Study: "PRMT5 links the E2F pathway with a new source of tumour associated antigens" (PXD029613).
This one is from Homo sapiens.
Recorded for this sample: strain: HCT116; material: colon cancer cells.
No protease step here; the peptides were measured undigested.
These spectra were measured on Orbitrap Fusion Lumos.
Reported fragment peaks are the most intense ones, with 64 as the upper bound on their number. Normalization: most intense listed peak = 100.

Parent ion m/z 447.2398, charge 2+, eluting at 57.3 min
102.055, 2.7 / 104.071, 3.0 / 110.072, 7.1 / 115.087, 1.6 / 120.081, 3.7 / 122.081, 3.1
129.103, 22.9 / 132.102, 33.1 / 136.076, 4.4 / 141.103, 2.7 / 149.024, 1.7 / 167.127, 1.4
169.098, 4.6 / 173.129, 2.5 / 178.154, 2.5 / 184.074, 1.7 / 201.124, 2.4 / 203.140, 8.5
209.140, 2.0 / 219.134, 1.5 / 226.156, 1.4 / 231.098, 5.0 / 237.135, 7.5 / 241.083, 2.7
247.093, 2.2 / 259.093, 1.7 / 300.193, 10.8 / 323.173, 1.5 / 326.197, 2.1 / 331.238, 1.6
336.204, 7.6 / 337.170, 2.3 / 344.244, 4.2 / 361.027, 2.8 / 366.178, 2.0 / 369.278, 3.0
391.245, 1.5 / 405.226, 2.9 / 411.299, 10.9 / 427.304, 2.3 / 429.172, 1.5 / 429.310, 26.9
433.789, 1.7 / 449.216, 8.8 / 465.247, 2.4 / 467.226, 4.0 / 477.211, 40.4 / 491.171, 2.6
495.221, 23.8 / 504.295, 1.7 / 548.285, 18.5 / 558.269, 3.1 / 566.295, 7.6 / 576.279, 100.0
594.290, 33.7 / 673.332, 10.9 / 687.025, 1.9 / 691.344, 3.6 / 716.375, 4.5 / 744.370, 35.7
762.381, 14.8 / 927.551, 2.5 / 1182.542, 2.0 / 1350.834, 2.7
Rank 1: EEVHVPAL 0.99
Mods: none; Calculated monoisotopic mass: 892.4654 Da; Precursor mass error: -0.4 ppm; Matched intensity: 70%; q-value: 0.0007; From protein: U5 small nuclear ribonucleoprotein 200 kDa helicase (SNRNP200, O75643); Protein positions: 443-450; Protein's organism: Homo sapiens
Fragment ions:
102.055, 2.7 = a1+ / 104.071, 3.0 = n/a / 110.072, 7.1 = immonium H / 115.087, 1.6 = n/a / 120.081, 3.7 = n/a / 122.081, 3.1 = n/a
129.103, 22.9 = n/a / 132.102, 33.1 = y1+ / 136.076, 4.4 = n/a / 141.103, 2.7 = int. PA-CO / 149.024, 1.7 = n/a / 167.127, 1.4 = n/a
169.098, 4.6 = int. PA / 173.129, 2.5 = n/a / 178.154, 2.5 = n/a / 184.074, 1.7 = n/a / 201.124, 2.4 = n/a / 203.140, 8.5 = y2+
209.140, 2.0 = int. VH-CO / 219.134, 1.5 = n/a / 226.156, 1.4 = n/a / 231.098, 5.0 = a2+ / 237.135, 7.5 = int. VH / 241.083, 2.7 = b2-H2O+
247.093, 2.2 = n/a / 259.093, 1.7 = b2+ / 300.193, 10.8 = y3+ / 323.173, 1.5 = n/a / 326.197, 2.1 = n/a / 331.238, 1.6 = n/a
336.204, 7.6 = int. VHV / 337.170, 2.3 = b6-H2O++ / 344.244, 4.2 = n/a / 361.027, 2.8 = n/a / 366.178, 2.0 = int. EVH / 369.278, 3.0 = n/a
391.245, 1.5 = n/a / 405.226, 2.9 = int. HVPA / 411.299, 10.9 = n/a / 427.304, 2.3 = n/a / 429.172, 1.5 = n/a / 429.310, 26.9 = n/a
433.789, 1.7 = n/a / 449.216, 8.8 = n/a / 465.247, 2.4 = int. EVHV / 467.226, 4.0 = a4+ / 477.211, 40.4 = b4-H2O+ / 491.171, 2.6 = n/a
495.221, 23.8 = b4+ / 504.295, 1.7 = n/a / 548.285, 18.5 = n/a / 558.269, 3.1 = n/a / 566.295, 7.6 = a5+ / 576.279, 100.0 = b5-H2O+
594.290, 33.7 = b5+ / 673.332, 10.9 = b6-H2O+ / 687.025, 1.9 = n/a / 691.344, 3.6 = b6+ / 716.375, 4.5 = n/a / 744.370, 35.7 = b7-H2O+
762.381, 14.8 = b7+ / 927.551, 2.5 = n/a / 1182.542, 2.0 = n/a / 1350.834, 2.7 = n/a